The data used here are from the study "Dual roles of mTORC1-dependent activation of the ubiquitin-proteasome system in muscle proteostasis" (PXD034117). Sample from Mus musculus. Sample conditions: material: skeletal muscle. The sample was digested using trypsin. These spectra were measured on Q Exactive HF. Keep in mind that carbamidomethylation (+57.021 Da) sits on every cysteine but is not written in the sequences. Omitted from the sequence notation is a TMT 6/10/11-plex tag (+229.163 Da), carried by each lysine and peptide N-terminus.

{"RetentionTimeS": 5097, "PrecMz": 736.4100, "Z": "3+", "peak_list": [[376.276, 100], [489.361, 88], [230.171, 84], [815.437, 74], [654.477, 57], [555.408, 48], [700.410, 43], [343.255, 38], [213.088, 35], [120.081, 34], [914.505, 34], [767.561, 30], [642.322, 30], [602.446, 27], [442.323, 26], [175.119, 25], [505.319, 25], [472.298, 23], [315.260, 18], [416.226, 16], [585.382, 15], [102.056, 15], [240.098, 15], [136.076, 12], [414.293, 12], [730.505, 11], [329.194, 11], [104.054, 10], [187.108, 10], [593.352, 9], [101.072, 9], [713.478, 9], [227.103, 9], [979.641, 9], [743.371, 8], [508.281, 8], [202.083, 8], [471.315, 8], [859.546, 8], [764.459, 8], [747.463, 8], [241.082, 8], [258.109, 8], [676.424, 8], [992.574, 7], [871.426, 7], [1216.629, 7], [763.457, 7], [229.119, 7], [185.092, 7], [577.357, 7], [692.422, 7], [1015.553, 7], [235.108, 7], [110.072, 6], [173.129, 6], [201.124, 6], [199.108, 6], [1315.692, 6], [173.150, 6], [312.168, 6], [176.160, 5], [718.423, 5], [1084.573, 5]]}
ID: LVLVLPDVEEQTPESPGR
Confidence: almost certain, 99%
Mods: only the fixed ones
Calculated monoisotopic mass: 2206.2048 Da
Precursor mass error: +1.5 ppm
Bonds covered: 12 of 17
From protein: Germinal-center associated nuclear protein (Mcm3ap, Q9WUU9)
Location: 1354-1371
Taxon: Mus musculus
Precursor neutral mass: 2206.208 Da
Order not fixed by the main ion series: P6-D7, V8-E10, P13-E14, P16-G17
What each peak is:
230.171,cleaved tag
654.477,b(4)
555.408,b(3)
343.255,b(1)
767.561,b(5)
642.322,y(6)
442.323,b(2)
175.119,y(1)
315.260,a(1)
416.226,y(4)
102.056,Imm-E
329.194,y(3)
101.072,Imm-Q
979.641,b(7)
743.371,y(7)
871.426,y(8)
312.168,y(3)-NH3
Probably co-isolated: LELDDVTSNMEQIIK, 3+, precursor 736.08. Ions: y(1) 376.276, b(2) 472.298, y(2) 489.361, b(3) 585.382, y(3) 602.446, b(4) 700.410, y(4) 730.505, b(5) 815.437, y(5) 859.546, b(6) 914.505, b(7) 1015.553, b(9) 1216.629